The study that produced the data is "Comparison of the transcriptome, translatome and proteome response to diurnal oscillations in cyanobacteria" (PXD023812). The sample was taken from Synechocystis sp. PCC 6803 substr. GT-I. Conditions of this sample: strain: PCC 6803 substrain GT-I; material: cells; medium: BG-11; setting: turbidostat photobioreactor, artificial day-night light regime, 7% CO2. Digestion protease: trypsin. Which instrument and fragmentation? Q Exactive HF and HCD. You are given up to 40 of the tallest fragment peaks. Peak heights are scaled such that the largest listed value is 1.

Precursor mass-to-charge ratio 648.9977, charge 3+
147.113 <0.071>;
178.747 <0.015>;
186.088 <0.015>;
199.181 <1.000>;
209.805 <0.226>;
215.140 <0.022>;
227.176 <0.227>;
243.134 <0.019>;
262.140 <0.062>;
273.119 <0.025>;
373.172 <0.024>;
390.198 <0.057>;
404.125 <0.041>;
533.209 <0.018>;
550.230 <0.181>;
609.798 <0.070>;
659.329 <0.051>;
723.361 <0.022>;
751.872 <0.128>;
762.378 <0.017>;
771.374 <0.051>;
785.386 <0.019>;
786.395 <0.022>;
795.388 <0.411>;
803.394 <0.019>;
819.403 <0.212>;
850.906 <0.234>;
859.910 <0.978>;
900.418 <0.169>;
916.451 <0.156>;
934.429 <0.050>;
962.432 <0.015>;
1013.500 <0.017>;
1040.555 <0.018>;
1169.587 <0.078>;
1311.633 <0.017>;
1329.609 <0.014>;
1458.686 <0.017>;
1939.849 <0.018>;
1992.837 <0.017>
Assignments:
147.113 → y1 +K
262.140 → y2 +D
390.198 → y3 +Q
550.230 → y4 +C[+57.0215]
762.378 → y6 +LV
819.403 → y7 +G
934.429 → y8 +N[+0.9840]
609.798 → y10 2+ +QR
659.329 → y11 2+ +V
723.361 → y12 2+ +Q
751.872 → y13 2+ +G
795.388 → y14 2+ +S
859.910 → y15 2+ +E
916.451 → y16 2+ +I
227.176 → b2 +LI
373.172 → y3-NH3
850.906 → y15-H2O 2+
199.181 → a2
186.088 → GQ internal
215.140 → IE-CO internal
243.134 → IE internal
273.119 → SGQ internal
404.125 → C[+57.0215]QD internal
Top candidate: LIESGQVQRN[+0.9840]GLVC[+57.0215]QDK (very strong, 99%)
Modifications: deamidation on N10 and carbamidomethylation on C14
Elemental formula: C80H137N25O29S
Calculated monoisotopic mass: 1943.9735 Da
Mass error: -1.1 ppm
Intensity explained: 84%
Bond coverage: 14 of 16
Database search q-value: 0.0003
Protein match: Uncharacterized RNA pseudouridine synthase slr1629 (slr1629, P74346)
Location: 53-69
Organism: Synechocystis sp.